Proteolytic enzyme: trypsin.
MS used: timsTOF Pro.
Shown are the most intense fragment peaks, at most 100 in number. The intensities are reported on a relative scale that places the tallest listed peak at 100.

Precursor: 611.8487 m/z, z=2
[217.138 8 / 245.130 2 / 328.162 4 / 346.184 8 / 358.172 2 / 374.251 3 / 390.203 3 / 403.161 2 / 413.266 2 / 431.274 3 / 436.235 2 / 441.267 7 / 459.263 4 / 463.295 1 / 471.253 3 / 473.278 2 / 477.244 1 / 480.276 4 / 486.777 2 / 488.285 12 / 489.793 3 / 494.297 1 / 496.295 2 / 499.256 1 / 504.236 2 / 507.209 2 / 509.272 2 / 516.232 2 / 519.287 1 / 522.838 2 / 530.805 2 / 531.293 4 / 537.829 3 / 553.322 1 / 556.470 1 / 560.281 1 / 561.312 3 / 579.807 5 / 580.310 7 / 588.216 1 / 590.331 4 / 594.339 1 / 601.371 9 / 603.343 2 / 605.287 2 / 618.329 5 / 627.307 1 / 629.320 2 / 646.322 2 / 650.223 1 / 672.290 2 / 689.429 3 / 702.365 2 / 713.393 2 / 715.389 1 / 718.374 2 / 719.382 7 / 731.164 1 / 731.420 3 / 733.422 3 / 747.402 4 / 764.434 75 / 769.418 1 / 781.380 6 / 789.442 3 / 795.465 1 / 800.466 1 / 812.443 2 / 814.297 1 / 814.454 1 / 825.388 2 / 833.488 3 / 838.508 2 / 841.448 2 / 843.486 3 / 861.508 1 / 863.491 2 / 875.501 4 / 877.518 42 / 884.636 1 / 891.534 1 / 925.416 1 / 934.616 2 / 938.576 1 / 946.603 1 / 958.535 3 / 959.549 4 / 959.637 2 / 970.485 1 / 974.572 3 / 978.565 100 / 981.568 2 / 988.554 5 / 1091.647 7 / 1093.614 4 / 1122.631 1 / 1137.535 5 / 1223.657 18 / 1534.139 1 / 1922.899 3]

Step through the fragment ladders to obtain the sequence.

The precursor ion at m/z 611.8487 carries charge 2+, so its neutral mass is 1221.683 Da.

y series, C-terminal end first, starting from the mass of water plus a proton (19.018):
y(n) 488.285: +469.267 = a gap, left open
y(n) 601.371: +113.086 = L/I
y(n) 764.434: +163.063 = Y
y(n) 877.518: +113.084 = L/I
y(n) 978.565: +101.047 = T
y(n) 1091.647: +113.082 = L/I
The last y ion falls 131.04 short of MH+, which corresponds to M

b ions, from the N-terminus, starting at a proton (1.007):
b2 245.130: +244.123 = a mass that would fit F + P, or L/I + M
b3 346.184: +101.054 = T
b4 459.263: +113.079 = L/I

These singly charged ions give only part of the sequence: MLTLYL[gap 469.267]. Mass does not tell L from I, so L stands for either.

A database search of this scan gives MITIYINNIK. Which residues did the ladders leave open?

NNIK accounts for the 469.267 gap (calc. 469.265).
The peptide's calculated mass is 1221.679 Da.

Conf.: 99%
Peak assignments: 488.285 = y4, 601.371 = y5, 764.434 = y6, 877.518 = y7, 978.565 = y8, 489.793 = y8++, 1091.647 = y9, 245.130 = b2, 346.184 = b3, 459.263 = b4, 471.253 = y4-NH3, 747.402 = y6-NH3, 217.138 = a2, 431.274 = a4, 603.343 = precursor-NH3++